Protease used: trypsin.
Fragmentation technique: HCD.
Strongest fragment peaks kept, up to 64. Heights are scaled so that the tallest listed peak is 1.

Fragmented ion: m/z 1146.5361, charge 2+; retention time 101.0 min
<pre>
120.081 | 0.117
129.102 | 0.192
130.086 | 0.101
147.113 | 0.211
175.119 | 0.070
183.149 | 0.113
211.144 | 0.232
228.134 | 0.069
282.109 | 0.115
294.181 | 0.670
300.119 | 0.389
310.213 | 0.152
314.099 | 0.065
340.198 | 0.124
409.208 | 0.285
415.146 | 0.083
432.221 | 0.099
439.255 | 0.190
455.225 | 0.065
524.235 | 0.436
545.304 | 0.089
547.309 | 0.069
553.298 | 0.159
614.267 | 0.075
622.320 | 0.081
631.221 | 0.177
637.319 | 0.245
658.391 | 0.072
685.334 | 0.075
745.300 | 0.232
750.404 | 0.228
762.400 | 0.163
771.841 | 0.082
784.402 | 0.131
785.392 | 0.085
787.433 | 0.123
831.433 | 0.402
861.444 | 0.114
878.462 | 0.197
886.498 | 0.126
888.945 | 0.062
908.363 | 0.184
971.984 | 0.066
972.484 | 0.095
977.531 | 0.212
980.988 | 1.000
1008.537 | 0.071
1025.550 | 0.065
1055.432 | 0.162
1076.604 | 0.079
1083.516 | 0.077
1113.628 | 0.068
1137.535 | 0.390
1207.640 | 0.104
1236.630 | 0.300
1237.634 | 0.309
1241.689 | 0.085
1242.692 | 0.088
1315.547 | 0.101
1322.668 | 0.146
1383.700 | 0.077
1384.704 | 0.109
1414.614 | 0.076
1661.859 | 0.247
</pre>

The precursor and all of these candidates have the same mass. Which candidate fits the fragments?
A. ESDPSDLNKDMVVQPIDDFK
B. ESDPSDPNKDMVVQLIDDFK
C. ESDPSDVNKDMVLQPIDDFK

B, sequence ESDPSDPNKDMVVQLIDDFK. b and y ions with a match: 10 for A, 19 for B and 10 for C.

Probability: 99%
Peak labels:
| m/z | ion |
|---|---|
| 120.081 | immonium F |
| 129.102 | y1-H2O |
| 130.086 | y1-NH3 |
| 147.113 | y1 |
| 228.134 | int. VQ |
| 282.109 | int. SDP-H2O |
| 294.181 | y2 |
| 300.119 | int. SDP |
| 314.099 | b3-H2O |
| 340.198 | int. PNK |
| 409.208 | y3 |
| 415.146 | int. DPSD |
| 455.225 | int. DPNK |
| 524.235 | y4 |
| 631.221 | b6 |
| 637.319 | y5 |
| 685.334 | int. PNKDMV |
| 750.404 | y6 |
| 771.841 | b14^2 |
| 831.433 | y14^2 |
| 878.462 | y7 |
| 888.945 | y15^2 |
| 971.984 | y17-H2O^2 |
| 972.484 | y17-NH3^2 |
| 977.531 | y8 |
| 980.988 | y17^2 |
| 1076.604 | y9 |
| 1137.535 | precursor-H2O^2 |
| 1207.640 | y10 |
| 1315.547 | b12 |
| 1322.668 | y11 |
| 1414.614 | b13 |
| 1661.859 | y14 |